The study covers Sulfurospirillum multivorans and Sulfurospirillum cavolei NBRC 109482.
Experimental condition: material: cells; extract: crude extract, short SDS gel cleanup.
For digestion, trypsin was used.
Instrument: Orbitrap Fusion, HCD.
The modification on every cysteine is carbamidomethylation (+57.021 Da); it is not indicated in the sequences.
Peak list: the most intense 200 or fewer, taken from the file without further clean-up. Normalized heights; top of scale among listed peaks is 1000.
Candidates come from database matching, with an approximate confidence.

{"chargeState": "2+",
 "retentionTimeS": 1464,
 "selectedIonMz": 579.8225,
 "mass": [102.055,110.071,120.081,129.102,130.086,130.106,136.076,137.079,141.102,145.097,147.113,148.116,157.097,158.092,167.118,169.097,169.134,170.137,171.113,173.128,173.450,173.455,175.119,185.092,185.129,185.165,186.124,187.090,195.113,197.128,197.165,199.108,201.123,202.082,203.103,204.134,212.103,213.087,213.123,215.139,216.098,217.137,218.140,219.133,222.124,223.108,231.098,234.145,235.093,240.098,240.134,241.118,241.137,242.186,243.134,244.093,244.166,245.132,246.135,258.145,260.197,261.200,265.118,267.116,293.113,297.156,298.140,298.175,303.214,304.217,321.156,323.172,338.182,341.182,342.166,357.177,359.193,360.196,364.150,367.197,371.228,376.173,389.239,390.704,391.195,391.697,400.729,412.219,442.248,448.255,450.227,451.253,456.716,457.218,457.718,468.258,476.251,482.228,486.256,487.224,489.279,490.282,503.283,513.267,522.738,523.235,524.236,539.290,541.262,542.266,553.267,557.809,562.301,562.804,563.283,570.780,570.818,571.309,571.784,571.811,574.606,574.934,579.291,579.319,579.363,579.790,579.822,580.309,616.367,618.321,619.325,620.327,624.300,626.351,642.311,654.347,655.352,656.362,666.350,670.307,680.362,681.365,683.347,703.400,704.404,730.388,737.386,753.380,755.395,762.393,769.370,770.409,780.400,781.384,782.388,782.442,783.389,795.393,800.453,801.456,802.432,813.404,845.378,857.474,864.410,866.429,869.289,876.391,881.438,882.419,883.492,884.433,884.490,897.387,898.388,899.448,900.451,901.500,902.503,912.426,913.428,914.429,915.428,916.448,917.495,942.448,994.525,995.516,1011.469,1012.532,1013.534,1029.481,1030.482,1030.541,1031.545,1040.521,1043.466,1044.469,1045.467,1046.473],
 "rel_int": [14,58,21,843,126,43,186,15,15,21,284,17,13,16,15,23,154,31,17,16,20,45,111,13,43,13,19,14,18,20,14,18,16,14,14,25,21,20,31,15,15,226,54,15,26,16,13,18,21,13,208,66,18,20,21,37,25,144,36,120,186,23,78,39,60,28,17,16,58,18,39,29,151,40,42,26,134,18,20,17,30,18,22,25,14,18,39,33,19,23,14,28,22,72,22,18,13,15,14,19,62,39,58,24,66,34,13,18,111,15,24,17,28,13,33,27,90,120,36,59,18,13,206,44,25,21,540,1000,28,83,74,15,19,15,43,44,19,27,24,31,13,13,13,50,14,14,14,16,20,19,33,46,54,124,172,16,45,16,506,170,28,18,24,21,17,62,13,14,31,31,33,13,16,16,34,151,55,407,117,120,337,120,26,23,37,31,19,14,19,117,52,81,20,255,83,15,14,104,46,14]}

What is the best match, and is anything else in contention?
KETPSLNEIK
P(correct): 99%

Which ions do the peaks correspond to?
147.113	y1 +K
260.197	y2 +I
389.239	y3 +E
503.283	y4 +N
616.367	y5 +L
703.400	y6 +S
800.453	y7 +P
400.729	y7^2
901.500	y8 +T
451.253	y8^2
1030.541	y9 +E
258.145	b2 +KE
359.193	b3 +T
656.362	b6 +PSL
770.409	b7 +N
899.448	b8 +E
450.227	b8^2
1012.532	b9 +I
129.102	y1-18
130.086	y1-17
242.186	y2-18
371.228	y3-18
486.256	y4-17
782.442	y7-18
883.492	y8-18
442.248	y8-18^2
240.134	b2-18
241.118	b2-17
341.182	b3-18
342.166	b3-17
753.380	b7-17
881.438	b8-18
882.419	b8-17
994.525	b9-18
570.818	precursor-18^2
571.309	precursor-17^2
579.822	precursor^2
157.097	int. PS-28
171.113	int. TP-28
173.128	int. SL-28
185.092	int. PS
199.108	int. TP
201.123	int. SL
203.103	int. ET-28
213.087	int. ET-18
215.139	int. EI-28
216.098	int. NE-28
231.098	int. ET
243.134	int. EI
244.093	int. NE
298.175	int. PSL
357.177	int. LNE
412.219	int. PSLN
541.262	int. PSLNE
654.347	int. PSLNEI
102.055	imm. E
130.106	y1-18 isotope
148.116	y1 isotope
241.137	b2-18 isotope
261.200	y2 isotope
360.196	b3 isotope
542.266	int. PSLNE isotope
571.811	precursor-17^2 isotope
655.352	int. PSLNEI isotope
704.404	y6 isotope
801.456	y7 isotope
884.490	y8-18 isotope
900.451	b8 isotope
902.503	y8 isotope
1013.534	b9 isotope
1031.545	y9 isotope
Looks chimeric with: IMMYEGEKR, charge 2, m/z 578.78; its peaks: y1 175.119, b2 245.132, y2 303.214, b3 376.173, y4 489.279, y5 618.321, y6 781.384, y7 912.426, y8 1043.466